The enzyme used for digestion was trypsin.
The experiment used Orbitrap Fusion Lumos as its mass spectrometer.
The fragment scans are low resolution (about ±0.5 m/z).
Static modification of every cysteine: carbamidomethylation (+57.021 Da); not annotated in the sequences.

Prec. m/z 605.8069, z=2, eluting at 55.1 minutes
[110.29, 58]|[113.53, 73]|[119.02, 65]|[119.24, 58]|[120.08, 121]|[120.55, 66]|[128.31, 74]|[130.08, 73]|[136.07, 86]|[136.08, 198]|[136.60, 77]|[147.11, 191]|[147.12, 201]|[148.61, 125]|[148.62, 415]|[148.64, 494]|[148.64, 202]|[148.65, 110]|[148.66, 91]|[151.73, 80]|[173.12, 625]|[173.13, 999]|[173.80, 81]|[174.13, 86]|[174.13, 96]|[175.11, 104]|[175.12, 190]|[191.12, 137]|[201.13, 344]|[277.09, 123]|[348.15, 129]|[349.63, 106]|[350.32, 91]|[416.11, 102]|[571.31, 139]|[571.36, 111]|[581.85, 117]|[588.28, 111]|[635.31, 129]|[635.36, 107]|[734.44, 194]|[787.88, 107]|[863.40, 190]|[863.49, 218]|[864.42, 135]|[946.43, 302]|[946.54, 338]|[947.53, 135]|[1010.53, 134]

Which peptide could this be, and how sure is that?
SLM[Oxidation]EVM[Oxidation]ELVK, 99%

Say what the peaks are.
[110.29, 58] ?|[113.53, 73] ?|[119.02, 65] ?|[119.24, 58] ?|[120.08, 121] ?|[120.55, 66] ?|[128.31, 74] ?|[130.08, 73] y1-NH3+|[136.07, 86] ?|[136.08, 198] ?|[136.60, 77] ?|[147.11, 191] ?|[147.12, 201] y1+|[148.61, 125] ?|[148.62, 415] ?|[148.64, 494] ?|[148.64, 202] ?|[148.65, 110] ?|[148.66, 91] ?|[151.73, 80] ?|[173.12, 625] ?|[173.13, 999] a2+|[173.80, 81] ?|[174.13, 86] ?|[174.13, 96] ?|[175.11, 104] ?|[175.12, 190] ?|[191.12, 137] ?|[201.13, 344] b2+|[277.09, 123] ?|[348.15, 129] b3+|[349.63, 106] ?|[350.32, 91] ?|[416.11, 102] ?|[571.31, 139] ?|[571.36, 111] ?|[581.85, 117] ?|[588.28, 111] ?|[635.31, 129] y5+|[635.36, 107] ?|[734.44, 194] y6+|[787.88, 107] ?|[863.40, 190] ?|[863.49, 218] y7+|[864.42, 135] y7+ M+1|[946.43, 302] ?|[946.54, 338] ?|[947.53, 135] ?|[1010.53, 134] y8+

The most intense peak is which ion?
You are looking at a2+ at m/z 173.13, which corresponds to the first 2 residues (SL), charge 1+, minus CO.